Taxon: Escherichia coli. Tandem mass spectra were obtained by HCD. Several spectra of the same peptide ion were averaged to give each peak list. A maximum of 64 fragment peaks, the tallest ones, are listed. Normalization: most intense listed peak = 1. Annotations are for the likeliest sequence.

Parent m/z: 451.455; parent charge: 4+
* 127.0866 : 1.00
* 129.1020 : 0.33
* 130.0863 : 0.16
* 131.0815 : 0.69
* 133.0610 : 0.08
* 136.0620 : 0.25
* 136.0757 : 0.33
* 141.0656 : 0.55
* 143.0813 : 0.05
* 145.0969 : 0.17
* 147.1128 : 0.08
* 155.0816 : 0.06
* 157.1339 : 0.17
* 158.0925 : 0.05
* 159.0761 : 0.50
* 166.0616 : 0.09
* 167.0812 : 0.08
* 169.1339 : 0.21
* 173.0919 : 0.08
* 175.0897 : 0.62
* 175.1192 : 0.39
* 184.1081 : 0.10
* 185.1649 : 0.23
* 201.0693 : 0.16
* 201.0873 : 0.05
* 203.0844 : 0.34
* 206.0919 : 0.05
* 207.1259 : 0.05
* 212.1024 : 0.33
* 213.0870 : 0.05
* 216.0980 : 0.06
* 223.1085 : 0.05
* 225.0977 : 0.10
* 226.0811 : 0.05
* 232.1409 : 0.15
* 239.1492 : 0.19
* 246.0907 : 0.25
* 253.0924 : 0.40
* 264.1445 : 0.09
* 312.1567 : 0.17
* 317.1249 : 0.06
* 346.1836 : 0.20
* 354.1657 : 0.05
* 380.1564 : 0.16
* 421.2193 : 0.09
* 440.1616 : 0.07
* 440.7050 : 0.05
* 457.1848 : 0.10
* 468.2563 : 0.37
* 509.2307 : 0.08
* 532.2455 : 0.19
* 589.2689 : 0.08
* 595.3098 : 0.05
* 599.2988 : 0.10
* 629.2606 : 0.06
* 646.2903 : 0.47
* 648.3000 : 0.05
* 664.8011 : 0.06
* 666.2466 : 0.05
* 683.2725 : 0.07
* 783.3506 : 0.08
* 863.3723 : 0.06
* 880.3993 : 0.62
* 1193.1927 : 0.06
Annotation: [(133.0610, "y1"), (346.1836, "y3"), (532.2455, "y5"), (589.2689, "y6"), (646.2903, "y7"), (783.3506, "y8"), (880.3993, "y9"), (440.7050, "y9^2"), (509.2307, "y10^2"), (159.0761, "b2"), (664.8011, "b14^2"), (629.2606, "y7-17"), (863.3723, "y9-17"), (141.0656, "b2-18"), (212.1024, "b3-18"), (457.1848, "b5-18"), (131.0815, "a2"), (312.1567, "internal-PVD"), (317.1249, "internal-AMN")]
Likeliest peptide: GTAMNPVDHPHGGGEGRN (0.99)
Modifications: none | Share of listed intensity explained: 37% | Organism: Escherichia coli | Order not fixed by the main ion series: G1-T2, A3-D8, G16-R17